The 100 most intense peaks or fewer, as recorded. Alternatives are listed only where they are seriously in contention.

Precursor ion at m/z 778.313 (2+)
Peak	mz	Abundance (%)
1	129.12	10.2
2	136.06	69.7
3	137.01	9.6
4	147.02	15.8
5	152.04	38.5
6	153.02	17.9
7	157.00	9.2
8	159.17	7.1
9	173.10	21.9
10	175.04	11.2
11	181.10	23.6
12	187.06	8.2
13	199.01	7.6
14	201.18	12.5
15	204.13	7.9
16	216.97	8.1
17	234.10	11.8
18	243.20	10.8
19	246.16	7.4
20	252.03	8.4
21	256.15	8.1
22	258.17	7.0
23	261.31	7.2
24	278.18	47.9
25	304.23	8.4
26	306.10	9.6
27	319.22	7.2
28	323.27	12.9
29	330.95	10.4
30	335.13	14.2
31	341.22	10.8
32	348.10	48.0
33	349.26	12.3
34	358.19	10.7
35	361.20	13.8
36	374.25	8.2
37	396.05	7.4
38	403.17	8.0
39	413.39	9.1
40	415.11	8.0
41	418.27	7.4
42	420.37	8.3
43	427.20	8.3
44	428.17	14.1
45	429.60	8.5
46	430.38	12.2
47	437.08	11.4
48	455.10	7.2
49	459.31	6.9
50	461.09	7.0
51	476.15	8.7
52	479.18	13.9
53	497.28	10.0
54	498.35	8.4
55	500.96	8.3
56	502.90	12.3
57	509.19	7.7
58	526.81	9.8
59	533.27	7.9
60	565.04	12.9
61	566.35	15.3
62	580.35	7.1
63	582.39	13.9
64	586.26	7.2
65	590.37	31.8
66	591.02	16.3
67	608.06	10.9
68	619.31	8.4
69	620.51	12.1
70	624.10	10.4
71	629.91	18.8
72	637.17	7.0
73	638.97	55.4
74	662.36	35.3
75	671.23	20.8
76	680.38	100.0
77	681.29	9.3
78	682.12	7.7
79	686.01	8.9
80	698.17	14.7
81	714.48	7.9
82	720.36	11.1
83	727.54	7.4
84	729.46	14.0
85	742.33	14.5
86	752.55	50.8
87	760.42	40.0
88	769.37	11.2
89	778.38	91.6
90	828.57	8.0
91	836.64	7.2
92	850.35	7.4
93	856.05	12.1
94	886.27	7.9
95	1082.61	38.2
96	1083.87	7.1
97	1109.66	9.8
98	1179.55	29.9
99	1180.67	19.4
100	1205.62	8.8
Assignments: 175.04: y1; 304.23: y2; 361.20: y3; 850.35: y7; 752.55: y7-H3PO4; 1082.61: y11-H3PO4; 1179.55: y12-H3PO4; 590.37: y12-H3PO4^2; 638.97: y13-H3PO4^2; 181.10: b2-H3PO4; 278.18: b3-H3PO4; 358.19: b3-H2O; 335.13: b4-H3PO4; 415.11: b4-H2O; 479.18: b6-H3PO4; 348.10: a3; 729.46: prec-H3PO4^2; 769.37: prec-H2O^2
Potential peptides:
- T[Phospho]PPGSGEPPKS[Phospho]GER (very strong)
Mods: phosphorylation on T1 and phosphorylation on S11; Calculated monoisotopic mass: 1554.6117 Da; Protein match: Microtubule-associated protein tau (Mapt, P10637); Protein's organism: Mus musculus; Observed mass: 1554.611 Da

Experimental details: Organism: Mus musculus. The peptides were measured on Orbitrap Fusion Lumos. Fragment m/z values are accurate only to about 0.5.